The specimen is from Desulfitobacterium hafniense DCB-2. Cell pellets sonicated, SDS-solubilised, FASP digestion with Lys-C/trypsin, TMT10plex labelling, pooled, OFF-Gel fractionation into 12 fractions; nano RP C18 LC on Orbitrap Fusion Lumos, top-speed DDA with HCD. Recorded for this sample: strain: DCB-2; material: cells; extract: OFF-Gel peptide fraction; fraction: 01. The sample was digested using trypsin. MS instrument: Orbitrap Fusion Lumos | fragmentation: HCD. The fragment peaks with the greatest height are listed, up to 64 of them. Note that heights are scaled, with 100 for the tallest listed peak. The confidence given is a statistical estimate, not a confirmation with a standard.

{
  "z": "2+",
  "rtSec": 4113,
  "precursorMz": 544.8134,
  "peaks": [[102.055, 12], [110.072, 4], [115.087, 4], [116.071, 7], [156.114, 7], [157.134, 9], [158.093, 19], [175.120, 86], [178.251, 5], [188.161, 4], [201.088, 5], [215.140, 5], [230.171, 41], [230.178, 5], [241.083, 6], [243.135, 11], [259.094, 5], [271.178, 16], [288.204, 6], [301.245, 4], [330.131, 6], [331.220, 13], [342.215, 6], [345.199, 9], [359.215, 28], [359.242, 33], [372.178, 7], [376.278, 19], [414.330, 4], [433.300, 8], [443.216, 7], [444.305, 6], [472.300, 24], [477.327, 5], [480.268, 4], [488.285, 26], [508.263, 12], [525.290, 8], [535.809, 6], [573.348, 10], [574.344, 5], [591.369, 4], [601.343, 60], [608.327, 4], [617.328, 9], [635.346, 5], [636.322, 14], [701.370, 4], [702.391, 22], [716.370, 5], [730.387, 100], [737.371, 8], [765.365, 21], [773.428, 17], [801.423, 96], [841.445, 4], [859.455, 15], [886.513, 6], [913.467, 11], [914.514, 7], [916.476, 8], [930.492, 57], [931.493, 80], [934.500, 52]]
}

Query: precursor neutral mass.
The calculation (m/z − 1.00728) × 2 returns 1087.612 Da.

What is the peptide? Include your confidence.
(+229.16)-ELEEAIR (0.99)

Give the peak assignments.
175.120,y1
288.204,y2
359.242,y3
488.285,y4
617.328,y5
359.215,b1
472.300,b2
601.343,b3
730.387,b4
801.423,b5
914.514,b6
158.093,y1-NH3
271.178,y2-NH3
342.215,y3-NH3
331.220,a1
444.305,a2
573.348,a3
702.391,a4
773.428,a5
886.513,a6
535.809,precursor-H2O++
201.088,internal-EA
215.140,internal-LE-CO
241.083,internal-EE-H2O
243.135,internal-LE
259.094,internal-EE
330.131,internal-EEA
372.178,internal-LEE
443.216,internal-LEEA
102.055,imm. E
230.171,whole tag

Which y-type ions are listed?
y1, y2, y3, y4 and y5.

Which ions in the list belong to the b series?
b1, b2, b3, b4, b5 and b6.

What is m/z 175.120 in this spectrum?
The ion y1 accounts for m/z 175.120: the last residue (R), charge 1+.

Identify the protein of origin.
Transcriptional regulator, MarR family (Dhaf_4406, B8FVK9), residues 10 to 16.